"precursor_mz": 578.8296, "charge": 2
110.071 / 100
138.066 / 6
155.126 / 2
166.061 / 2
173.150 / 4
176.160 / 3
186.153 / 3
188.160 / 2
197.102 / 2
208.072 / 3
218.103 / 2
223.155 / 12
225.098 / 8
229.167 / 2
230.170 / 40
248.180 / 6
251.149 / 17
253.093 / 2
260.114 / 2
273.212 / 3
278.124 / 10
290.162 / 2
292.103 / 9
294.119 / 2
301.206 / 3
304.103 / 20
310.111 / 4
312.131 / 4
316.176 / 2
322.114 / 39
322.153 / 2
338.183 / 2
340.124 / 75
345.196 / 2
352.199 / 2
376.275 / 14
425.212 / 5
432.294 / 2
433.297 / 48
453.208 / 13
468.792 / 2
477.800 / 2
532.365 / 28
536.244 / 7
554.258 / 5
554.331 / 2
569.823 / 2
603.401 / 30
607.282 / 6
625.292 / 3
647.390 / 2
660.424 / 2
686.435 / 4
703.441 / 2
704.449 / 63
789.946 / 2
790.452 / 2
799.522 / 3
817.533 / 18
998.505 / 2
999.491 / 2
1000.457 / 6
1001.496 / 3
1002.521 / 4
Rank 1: DSHLTAVGK[TMT6plex] (prob. 0.99)
Modified residues: a TMT 6/10/11-plex tag on K9 | Precursor mass error: -0.4 ppm | Share of listed intensity explained: 82% | Bonds covered: 7 of 8 | Protein: Deoxyribonuclease-1 (DNASE1, Q4AEE3) | Position in protein: 64-72 | Neutral mass: 1155.645 Da
Peak identities:
110.071 / 100 <immonium H>
138.066 / 6 <n/a>
155.126 / 2 <n/a>
166.061 / 2 <n/a>
173.150 / 4 <n/a>
176.160 / 3 <n/a>
186.153 / 3 <n/a>
188.160 / 2 <n/a>
197.102 / 2 <internal-SH-CO>
208.072 / 3 <n/a>
218.103 / 2 <b4-H2O++>
223.155 / 12 <internal-HL-CO>
225.098 / 8 <internal-SH>
229.167 / 2 <n/a>
230.170 / 40 <cleaved tag>
248.180 / 6 <n/a>
251.149 / 17 <internal-HL>
253.093 / 2 <n/a>
260.114 / 2 <n/a>
273.212 / 3 <n/a>
278.124 / 10 <n/a>
290.162 / 2 <n/a>
292.103 / 9 <n/a>
294.119 / 2 <n/a>
301.206 / 3 <n/a>
304.103 / 20 <n/a>
310.111 / 4 <n/a>
312.131 / 4 <a3>
316.176 / 2 <n/a>
322.114 / 39 <b3-H2O>
322.153 / 2 <n/a>
338.183 / 2 <internal-SHL>
340.124 / 75 <b3>
345.196 / 2 <n/a>
352.199 / 2 <internal-HLT>
376.275 / 14 <y1>
425.212 / 5 <a4>
432.294 / 2 <n/a>
433.297 / 48 <y2>
453.208 / 13 <b4>
468.792 / 2 <y7-H2O++>
477.800 / 2 <y7++>
532.365 / 28 <y3>
536.244 / 7 <b5-H2O>
554.258 / 5 <b5>
554.331 / 2 <n/a>
569.823 / 2 <prec-H2O++>
603.401 / 30 <y4>
607.282 / 6 <b6-H2O>
625.292 / 3 <b6>
647.390 / 2 <n/a>
660.424 / 2 <n/a>
686.435 / 4 <y5-H2O>
703.441 / 2 <n/a>
704.449 / 63 <y5>
789.946 / 2 <n/a>
790.452 / 2 <n/a>
799.522 / 3 <y6-H2O>
817.533 / 18 <y6>
998.505 / 2 <n/a>
999.491 / 2 <n/a>
1000.457 / 6 <n/a>
1001.496 / 3 <n/a>
1002.521 / 4 <n/a>

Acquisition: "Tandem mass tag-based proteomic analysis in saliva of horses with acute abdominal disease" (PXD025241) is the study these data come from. The specimen is from Equus caballus. Recorded for this sample: material: saliva; mixed conditions: acute abdominal disease and healthy horses with pooled internal standard. The peptides come from proteins digested with trypsin. Run on Q Exactive Plus.